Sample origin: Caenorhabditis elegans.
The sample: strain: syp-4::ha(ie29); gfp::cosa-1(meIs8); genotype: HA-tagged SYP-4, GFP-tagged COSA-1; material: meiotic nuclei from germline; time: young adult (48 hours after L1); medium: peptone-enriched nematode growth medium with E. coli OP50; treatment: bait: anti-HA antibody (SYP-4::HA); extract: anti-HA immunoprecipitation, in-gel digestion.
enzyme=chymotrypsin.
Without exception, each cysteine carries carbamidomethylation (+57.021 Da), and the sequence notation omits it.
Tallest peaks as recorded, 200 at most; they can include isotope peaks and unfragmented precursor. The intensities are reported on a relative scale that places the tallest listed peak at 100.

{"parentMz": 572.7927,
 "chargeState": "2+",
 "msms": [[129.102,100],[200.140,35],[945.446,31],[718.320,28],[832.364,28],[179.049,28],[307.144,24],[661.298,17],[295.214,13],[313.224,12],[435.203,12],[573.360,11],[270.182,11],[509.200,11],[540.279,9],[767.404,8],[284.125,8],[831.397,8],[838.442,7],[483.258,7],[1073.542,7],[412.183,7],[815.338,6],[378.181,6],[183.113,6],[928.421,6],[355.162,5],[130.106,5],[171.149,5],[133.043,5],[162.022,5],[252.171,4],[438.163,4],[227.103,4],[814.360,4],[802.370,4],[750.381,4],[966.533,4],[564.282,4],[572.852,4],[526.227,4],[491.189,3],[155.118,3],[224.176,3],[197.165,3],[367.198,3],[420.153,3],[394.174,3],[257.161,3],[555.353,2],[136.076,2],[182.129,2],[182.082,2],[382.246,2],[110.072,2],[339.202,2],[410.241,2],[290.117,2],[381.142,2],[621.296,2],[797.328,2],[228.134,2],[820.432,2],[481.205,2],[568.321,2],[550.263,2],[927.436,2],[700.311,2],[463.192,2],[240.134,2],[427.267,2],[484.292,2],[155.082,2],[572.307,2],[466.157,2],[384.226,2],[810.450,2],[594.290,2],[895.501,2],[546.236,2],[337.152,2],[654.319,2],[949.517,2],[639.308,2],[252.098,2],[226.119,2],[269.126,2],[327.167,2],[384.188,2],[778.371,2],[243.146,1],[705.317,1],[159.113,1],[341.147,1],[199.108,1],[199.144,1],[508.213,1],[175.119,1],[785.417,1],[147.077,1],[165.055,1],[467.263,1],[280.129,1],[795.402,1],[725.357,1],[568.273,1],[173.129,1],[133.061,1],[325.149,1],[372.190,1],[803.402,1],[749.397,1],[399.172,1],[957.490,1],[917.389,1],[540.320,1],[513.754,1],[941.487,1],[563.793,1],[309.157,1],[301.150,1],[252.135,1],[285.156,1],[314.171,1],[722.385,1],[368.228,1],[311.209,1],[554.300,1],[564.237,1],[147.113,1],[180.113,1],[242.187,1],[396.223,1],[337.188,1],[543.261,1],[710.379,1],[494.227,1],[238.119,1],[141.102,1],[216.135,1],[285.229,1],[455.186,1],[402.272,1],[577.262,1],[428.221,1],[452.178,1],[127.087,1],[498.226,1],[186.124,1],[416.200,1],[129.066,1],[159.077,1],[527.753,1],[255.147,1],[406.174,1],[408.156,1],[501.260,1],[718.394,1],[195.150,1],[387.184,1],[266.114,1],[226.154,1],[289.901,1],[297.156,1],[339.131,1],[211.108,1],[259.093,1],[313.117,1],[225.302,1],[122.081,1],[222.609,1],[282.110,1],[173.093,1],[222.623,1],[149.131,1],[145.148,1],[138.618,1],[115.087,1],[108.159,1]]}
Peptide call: AKLNGPEGAKC (confidence 99%)
Monoisotopic mass: 1143.5706 Da | Error: +0.2 ppm | Matched intensity: 51%
Peak labels: 179.049 y1 +C; 307.144 y2 +K; 378.181 y3 +A; 435.203 y4 +G; 661.298 y6 +PE; 718.320 y7 +G; 832.364 y8 +N; 945.446 y9 +L; 1073.542 y10 +K; 200.140 b2 +AK; 313.224 b3 +L; 427.267 b4 +N; 484.292 b5 +G; 710.379 b7 +PE; 767.404 b8 +G; 838.442 b9 +A; 966.533 b10 +K; 290.117 y2-NH3; 546.236 y5-H2O; 700.311 y7-H2O; 815.338 y8-NH3; 927.436 y9-H2O; 928.421 y9-NH3; 182.129 b2-H2O; 183.113 b2-NH3; 295.214 b3-H2O; 410.241 b4-NH3; 467.263 b5-NH3; 749.397 b8-H2O; 750.381 b8-NH3; 820.432 b9-H2O; 949.517 b10-NH3; 285.229 a3; 810.450 a9; 563.793 prec-H2O 2+; 564.282 prec-NH3 2+; 127.087 internal GP-CO; 129.066 internal GA; 155.082 internal GP; 199.108 internal PE-CO; 227.103 internal PE; 228.134 internal LN; 242.187 internal KL; 257.161 internal GAK; 266.114 internal GPE-H2O; 269.126 internal NGP; 284.125 internal GPE; 285.156 internal LNG; 341.147 internal GPEG; 355.162 internal PEGA; 483.258 internal PEGAK; 133.043 imm. C(cam)